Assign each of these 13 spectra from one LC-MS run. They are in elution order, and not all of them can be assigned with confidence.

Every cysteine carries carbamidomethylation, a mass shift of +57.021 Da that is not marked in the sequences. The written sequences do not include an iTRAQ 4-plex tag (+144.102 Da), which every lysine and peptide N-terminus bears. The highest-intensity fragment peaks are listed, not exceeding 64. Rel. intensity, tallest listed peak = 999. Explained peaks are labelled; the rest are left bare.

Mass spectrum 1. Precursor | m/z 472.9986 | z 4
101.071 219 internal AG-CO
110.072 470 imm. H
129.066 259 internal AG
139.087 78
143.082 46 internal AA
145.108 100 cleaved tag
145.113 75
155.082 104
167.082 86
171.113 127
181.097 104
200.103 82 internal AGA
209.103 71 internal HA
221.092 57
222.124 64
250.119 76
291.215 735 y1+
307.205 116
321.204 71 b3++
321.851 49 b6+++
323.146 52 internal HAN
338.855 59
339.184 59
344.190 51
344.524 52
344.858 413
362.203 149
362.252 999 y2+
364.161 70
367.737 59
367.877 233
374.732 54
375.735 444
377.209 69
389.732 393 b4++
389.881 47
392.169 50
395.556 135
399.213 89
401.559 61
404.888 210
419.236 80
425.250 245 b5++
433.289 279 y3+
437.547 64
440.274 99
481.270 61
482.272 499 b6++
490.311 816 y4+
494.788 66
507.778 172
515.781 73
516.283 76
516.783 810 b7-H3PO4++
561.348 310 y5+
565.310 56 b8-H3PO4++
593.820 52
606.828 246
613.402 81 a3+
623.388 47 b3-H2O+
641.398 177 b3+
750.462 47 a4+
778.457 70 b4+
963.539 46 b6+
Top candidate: KSHHANS[+79.9663]PTAGAAK (confidence 0.99)
Modifications: phosphorylation on S7; Molecular formula: C69[13C]9H130N24[15N]3O25P; Source protein: Microtubule-associated protein RP/EB family member 2 (Mapre2, Q8R001)

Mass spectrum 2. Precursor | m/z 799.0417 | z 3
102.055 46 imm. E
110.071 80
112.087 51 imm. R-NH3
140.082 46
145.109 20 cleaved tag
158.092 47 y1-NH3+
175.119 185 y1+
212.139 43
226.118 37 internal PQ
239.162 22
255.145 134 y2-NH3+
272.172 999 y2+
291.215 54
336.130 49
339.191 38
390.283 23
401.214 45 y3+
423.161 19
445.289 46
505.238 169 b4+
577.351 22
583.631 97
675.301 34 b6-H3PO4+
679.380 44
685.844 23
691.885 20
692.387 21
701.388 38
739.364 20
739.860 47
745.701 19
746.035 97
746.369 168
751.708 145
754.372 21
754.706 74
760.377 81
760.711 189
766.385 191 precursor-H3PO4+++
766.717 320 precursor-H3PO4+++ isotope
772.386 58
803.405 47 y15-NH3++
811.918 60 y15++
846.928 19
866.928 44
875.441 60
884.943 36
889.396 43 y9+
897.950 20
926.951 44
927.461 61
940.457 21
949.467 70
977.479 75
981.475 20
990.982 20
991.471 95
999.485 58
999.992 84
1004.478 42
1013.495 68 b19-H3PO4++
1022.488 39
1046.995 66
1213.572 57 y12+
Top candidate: GTSDTS[+79.9663]PRRPQVSGSGAEEPR (confidence 0.75); or GTSDT[+79.9663]SPRRPQVSGSGAEEPR (confidence 0.10)
Positional isomers that this scan does not fully resolve.
Source protein: FH2 domain-containing protein 1 (Fhdc1, Q3ULZ2)

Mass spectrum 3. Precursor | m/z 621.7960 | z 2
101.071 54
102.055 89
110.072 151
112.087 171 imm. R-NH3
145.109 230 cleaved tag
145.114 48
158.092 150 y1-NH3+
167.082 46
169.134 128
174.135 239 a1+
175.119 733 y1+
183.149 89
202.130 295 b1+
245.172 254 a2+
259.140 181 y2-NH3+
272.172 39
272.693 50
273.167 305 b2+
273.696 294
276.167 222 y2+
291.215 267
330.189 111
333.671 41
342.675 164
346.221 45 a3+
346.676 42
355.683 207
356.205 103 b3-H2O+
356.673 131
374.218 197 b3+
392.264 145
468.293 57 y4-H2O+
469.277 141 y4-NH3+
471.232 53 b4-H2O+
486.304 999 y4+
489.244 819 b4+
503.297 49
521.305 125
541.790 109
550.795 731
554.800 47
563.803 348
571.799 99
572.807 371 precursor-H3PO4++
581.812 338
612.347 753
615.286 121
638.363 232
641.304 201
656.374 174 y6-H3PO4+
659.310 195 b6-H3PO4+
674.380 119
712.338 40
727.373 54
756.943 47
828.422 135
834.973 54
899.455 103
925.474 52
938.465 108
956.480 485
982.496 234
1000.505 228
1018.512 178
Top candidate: GATDTS[+79.9663]PLTR (confidence 0.95)
Modifications: phosphorylation on S6; Molecular formula: C45[13C]3H84N14[15N]O21P; Source protein: Kinesin-like protein KIF21B (Kif21b, Q9QXL1)

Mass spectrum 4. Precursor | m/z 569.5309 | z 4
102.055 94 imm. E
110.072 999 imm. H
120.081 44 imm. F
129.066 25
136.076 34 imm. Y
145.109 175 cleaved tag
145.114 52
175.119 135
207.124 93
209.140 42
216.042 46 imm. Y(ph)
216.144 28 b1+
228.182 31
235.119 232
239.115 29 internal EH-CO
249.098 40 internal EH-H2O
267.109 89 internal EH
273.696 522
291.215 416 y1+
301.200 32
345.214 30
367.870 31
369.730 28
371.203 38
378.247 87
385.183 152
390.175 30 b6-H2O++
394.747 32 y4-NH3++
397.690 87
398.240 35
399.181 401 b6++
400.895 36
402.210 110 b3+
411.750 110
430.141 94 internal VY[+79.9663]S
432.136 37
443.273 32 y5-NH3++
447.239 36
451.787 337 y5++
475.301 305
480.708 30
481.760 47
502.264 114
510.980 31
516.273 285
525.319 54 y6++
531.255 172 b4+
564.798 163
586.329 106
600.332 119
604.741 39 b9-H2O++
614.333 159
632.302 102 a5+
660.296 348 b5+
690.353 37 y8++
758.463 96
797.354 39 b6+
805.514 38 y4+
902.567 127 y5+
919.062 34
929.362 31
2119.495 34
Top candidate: AGEEEHVY[+79.9663]SFPNKQK (confidence 0.70); or AGEEEHVYS[+79.9663]FPNKQK (confidence 0.30)
Positional isomers that this scan does not fully resolve.
Source protein: Paxillin (Pxn, Q8VI36)

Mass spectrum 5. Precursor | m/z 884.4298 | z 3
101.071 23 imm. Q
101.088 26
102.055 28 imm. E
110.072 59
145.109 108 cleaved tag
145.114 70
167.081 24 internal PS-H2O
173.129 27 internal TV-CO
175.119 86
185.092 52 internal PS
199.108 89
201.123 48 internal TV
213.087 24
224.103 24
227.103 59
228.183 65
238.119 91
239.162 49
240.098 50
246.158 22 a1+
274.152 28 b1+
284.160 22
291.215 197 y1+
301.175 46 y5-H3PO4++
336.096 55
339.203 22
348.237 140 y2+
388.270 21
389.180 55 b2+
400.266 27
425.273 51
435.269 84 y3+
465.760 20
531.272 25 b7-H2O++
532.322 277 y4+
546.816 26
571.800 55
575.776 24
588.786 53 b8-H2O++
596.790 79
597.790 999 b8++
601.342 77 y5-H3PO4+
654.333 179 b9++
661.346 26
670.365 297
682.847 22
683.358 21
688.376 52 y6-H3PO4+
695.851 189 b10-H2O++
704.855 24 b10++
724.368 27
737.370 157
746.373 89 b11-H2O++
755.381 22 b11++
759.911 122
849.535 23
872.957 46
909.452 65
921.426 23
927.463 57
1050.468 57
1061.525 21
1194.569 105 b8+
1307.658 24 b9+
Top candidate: EDSKTETDITTVEQSS[+79.9663]PSGK (confidence 0.95)
Modifications: phosphorylation on S16; Molecular formula: C98[13C]9H180N26[15N]3O46P; Source protein: Biorientation of chromosomes in cell division protein 1-like 1 (Bod1l, E9Q6J5)

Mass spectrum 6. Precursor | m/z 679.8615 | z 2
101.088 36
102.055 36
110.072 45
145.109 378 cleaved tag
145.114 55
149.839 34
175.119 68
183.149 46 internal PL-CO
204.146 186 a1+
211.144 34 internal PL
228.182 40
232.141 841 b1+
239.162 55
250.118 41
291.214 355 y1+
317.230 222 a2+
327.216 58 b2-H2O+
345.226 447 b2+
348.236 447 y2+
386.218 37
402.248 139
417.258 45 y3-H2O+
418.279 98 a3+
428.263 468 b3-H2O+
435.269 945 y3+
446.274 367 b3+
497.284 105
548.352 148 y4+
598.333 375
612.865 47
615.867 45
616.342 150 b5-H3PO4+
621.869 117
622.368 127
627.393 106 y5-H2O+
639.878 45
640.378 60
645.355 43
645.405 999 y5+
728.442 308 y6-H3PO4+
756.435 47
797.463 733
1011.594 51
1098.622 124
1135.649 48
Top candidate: SITST[+79.9663]PLSGK (confidence 0.85); or SITS[+79.9663]TPLSGK (confidence 0.15)
Positional isomers that this scan does not fully resolve.
Modifications: phosphorylation on T5; Molecular formula: C50[13C]6H100N13[15N]2O21P; Source protein: Ankycorbin (Rai14, Q9EP71)

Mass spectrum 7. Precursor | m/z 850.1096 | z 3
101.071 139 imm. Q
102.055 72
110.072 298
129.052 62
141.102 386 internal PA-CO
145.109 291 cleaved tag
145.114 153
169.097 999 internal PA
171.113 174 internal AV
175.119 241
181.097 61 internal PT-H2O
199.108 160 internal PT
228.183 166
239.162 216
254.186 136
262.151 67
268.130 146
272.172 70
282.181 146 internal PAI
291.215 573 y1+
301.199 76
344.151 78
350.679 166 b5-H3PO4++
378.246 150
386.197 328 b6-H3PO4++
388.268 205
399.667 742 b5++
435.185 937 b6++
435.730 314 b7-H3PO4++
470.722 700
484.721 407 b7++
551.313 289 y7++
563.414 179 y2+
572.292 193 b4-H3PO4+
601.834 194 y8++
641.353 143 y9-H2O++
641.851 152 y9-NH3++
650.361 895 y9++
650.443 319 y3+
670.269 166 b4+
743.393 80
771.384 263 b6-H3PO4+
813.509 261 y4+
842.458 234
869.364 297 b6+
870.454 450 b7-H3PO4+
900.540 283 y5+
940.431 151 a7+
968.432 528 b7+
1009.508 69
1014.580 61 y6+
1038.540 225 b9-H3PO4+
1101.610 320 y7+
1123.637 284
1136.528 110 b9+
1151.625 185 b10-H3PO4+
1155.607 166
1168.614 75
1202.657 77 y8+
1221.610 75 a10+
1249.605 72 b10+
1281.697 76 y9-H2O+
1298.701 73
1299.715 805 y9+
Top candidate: RS[+79.9663]SDQAVPAIPTSNSYSKK (confidence 0.65); or RSS[+79.9663]DQAVPAIPTSNSYSKK (confidence 0.35)
Positional isomers that this scan does not fully resolve.
Source protein: Serine/threonine-protein kinase MARK2 (Mark2, Q05512)

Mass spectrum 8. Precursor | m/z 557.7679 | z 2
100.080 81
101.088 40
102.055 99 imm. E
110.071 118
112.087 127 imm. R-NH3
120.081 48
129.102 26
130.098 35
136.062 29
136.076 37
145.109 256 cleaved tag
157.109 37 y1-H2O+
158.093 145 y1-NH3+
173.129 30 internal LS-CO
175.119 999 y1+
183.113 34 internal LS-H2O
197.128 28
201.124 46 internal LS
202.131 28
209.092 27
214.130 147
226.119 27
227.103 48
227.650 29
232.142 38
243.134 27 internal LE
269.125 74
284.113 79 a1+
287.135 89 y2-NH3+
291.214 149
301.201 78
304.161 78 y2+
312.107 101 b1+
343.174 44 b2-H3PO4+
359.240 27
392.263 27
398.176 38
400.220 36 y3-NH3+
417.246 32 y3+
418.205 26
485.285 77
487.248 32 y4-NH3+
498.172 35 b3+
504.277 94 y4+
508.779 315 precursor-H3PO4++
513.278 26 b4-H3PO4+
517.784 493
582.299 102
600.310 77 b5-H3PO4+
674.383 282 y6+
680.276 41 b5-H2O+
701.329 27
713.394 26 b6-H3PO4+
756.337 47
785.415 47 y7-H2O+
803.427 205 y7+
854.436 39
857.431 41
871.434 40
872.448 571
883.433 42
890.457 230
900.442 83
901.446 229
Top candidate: S[+79.9663]EGLSLER (confidence 0.99)
Modifications: phosphorylation on S1; Molecular formula: C40[13C]3H76N12[15N]O19P; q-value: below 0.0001; Source protein: Hepatoma-derived growth factor-related protein 2 (Hdgfl2, Q3UMU9)

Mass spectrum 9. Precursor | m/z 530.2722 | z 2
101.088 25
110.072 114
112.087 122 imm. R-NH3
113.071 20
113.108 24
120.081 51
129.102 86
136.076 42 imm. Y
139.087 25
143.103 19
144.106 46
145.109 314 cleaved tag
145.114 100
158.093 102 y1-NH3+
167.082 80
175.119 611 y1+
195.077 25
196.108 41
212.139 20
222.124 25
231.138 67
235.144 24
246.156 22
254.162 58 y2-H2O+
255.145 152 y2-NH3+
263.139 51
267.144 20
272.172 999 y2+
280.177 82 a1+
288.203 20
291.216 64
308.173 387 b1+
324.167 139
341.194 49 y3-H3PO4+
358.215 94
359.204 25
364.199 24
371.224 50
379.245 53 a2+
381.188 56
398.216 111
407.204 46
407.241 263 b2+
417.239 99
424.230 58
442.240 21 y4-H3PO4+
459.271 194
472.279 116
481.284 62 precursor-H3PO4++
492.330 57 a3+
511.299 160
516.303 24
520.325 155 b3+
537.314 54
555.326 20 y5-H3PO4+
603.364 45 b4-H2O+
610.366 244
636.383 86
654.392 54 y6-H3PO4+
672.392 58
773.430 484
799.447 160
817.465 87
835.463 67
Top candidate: YVLTS[+79.9663]PR (confidence 0.85); or YVLT[+79.9663]SPR (confidence 0.10)
Positional isomers that this scan does not fully resolve.
Modifications: phosphorylation on S5; Molecular formula: C42[13C]3H75N11[15N]O15P; Source protein: Coiled-coil domain-containing protein 177 (Ccdc177, Q3UHB8)

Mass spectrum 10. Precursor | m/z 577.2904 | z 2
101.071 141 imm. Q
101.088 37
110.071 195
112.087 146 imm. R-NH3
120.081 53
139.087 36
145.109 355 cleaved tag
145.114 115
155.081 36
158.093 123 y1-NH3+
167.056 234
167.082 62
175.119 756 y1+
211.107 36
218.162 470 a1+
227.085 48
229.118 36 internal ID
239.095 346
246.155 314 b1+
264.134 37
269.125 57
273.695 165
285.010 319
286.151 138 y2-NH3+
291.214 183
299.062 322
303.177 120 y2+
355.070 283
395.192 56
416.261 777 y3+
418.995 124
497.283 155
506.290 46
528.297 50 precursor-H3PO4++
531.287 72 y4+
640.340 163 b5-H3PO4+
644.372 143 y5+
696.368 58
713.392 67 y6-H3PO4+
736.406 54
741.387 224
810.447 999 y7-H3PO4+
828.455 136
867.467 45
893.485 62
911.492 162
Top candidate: TPS[+79.9663]IDLQR (confidence 0.95)
Modifications: phosphorylation on S3; Molecular formula: C43[13C]3H81N13[15N]O18P; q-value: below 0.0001; Source protein: DENN domain containing 4A (Dennd4a, E9Q8V6)

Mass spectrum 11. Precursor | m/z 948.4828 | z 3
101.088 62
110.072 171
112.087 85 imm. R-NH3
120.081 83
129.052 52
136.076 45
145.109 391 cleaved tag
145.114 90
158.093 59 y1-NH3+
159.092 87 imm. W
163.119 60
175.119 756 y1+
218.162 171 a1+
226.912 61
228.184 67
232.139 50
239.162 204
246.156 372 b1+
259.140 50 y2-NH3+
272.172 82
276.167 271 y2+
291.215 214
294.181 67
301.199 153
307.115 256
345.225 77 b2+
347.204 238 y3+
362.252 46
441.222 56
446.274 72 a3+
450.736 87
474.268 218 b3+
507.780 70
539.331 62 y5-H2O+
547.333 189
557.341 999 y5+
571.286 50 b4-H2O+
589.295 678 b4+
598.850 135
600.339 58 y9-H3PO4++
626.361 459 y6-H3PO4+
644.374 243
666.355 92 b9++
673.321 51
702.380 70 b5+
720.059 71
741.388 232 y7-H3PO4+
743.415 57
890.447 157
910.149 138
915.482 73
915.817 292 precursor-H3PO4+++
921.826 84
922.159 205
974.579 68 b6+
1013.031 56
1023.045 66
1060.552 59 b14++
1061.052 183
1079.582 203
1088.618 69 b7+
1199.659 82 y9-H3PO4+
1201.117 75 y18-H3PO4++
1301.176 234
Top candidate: TVEDLKNNESQWKDS[+79.9663]PLATR (confidence 0.99)
Modifications: phosphorylation on S15; Molecular formula: C111[13C]9H196N32[15N]3O42P; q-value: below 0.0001

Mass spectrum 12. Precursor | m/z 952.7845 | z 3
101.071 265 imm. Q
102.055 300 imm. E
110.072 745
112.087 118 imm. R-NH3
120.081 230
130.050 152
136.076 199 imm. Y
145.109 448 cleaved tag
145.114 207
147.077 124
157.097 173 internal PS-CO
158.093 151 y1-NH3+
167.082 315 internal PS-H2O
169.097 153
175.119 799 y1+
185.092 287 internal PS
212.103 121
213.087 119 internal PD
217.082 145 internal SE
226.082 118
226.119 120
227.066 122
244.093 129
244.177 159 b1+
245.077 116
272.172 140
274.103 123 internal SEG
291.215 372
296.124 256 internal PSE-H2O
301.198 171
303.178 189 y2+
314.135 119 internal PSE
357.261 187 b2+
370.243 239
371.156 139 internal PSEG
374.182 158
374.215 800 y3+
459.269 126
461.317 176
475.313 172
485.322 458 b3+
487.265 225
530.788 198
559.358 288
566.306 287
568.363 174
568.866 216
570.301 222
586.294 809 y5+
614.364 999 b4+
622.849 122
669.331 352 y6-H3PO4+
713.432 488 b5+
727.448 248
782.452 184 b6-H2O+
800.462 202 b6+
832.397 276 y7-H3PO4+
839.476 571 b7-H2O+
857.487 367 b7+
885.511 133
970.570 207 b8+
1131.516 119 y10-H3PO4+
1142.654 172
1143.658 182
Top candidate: VIQEVSGLPSEGASEGNQYT[+79.9663]PDAQR (confidence 0.90)
Modifications: phosphorylation on T20; Molecular formula: C114[13C]3H187N33[15N]O47P; Source protein: Actin filament-associated protein 1-like 2 (Afap1l2, Q5DTU0)

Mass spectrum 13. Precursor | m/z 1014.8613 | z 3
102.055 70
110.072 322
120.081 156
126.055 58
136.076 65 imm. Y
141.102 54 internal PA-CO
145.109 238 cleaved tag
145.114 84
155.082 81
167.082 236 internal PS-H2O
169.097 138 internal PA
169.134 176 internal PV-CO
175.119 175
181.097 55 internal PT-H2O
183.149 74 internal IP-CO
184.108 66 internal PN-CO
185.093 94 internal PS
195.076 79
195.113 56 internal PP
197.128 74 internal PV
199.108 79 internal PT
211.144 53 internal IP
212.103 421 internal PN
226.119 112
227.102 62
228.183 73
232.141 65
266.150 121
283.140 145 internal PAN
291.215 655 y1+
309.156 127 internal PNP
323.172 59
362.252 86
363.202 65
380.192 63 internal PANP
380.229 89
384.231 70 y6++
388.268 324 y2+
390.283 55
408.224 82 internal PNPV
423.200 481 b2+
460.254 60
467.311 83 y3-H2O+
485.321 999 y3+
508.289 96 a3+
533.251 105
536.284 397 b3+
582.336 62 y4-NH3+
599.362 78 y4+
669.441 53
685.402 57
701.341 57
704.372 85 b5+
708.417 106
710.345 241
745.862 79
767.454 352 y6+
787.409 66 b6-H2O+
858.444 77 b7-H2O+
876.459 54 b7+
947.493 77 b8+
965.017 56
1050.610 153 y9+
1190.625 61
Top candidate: YDIPATAATATS[+79.9663]PTPNPVPSVPANPPK (confidence 0.40); or YDIPATAAT[+79.9663]ATSPTPNPVPSVPANPPK (confidence 0.30); or YDIPATAATATSPT[+79.9663]PNPVPSVPANPPK (confidence 0.15); or YDIPATAATAT[+79.9663]SPTPNPVPSVPANPPK (confidence 0.05)
Positional isomers that this scan does not fully resolve.
Source protein: Host cell factor 1 (Hcfc1, Q61191)

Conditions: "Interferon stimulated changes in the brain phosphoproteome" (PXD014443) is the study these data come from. The sample analysed here came from Mus musculus. Sample conditions: material: primary astrocytes; extract: singly phosphorylated peptides; fraction: 2. The proteins had been digested by trypsin. Instrument used: Q Exactive.